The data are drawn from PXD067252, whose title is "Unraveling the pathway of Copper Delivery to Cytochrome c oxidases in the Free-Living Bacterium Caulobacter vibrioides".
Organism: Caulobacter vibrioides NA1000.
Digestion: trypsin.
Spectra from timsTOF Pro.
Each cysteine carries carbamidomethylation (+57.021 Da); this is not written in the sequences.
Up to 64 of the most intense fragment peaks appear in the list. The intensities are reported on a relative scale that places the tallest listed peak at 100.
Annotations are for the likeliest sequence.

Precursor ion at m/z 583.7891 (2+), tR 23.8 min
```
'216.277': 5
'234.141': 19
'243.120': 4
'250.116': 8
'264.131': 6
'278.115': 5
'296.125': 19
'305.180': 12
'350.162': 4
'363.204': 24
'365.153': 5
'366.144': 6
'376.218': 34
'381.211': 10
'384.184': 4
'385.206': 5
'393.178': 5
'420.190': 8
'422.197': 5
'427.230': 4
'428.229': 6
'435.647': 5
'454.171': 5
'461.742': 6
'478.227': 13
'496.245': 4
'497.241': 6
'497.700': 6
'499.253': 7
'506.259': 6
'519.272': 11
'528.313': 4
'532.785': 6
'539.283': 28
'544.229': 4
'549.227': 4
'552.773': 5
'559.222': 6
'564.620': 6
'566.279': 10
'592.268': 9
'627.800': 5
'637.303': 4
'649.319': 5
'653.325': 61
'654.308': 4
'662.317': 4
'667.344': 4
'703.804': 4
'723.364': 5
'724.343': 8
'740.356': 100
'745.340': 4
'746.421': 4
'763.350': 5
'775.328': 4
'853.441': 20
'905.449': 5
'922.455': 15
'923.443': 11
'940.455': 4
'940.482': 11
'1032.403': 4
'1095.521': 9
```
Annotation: 234.14 is y(2) | 250.12 is int NY-CO | 278.12 is int NY | 296.13 is b(3)-H2O | 305.18 is y(3) | 376.22 is y(4) | 385.21 is int PSLS | 393.18 is int YAAS | 420.19 is int NYAA | 427.23 is y(8)^2 | 461.74 is y(9)-H2O^2 | 478.23 is int LSNY | 496.25 is b(5)-H2O | 499.25 is int PSLSN | 519.27 is y(10)^2 | 539.28 is y(5) | 653.33 is y(6) | 662.32 is int PSLSNY | 740.36 is y(7) | 853.44 is y(8) | 922.46 is y(9)-H2O | 923.44 is y(9)-NH3 | 940.48 is y(9)
Matches:
- EPSLSNYAASK: secure, 99%
Chemical formula: C50H79N13O19 | Theoretical neutral mass: 1165.5615 Da | Precursor error: +1.8 ppm | Intensity explained: 63% | Cleavages seen: 9 of 10 | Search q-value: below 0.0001 | Protein: Ceramide reductase (cerR, A0A0H3C8X7) | Protein positions: 121-131 | Protein's organism: Caulobacter vibrioides | Observed mass: 1165.564 Da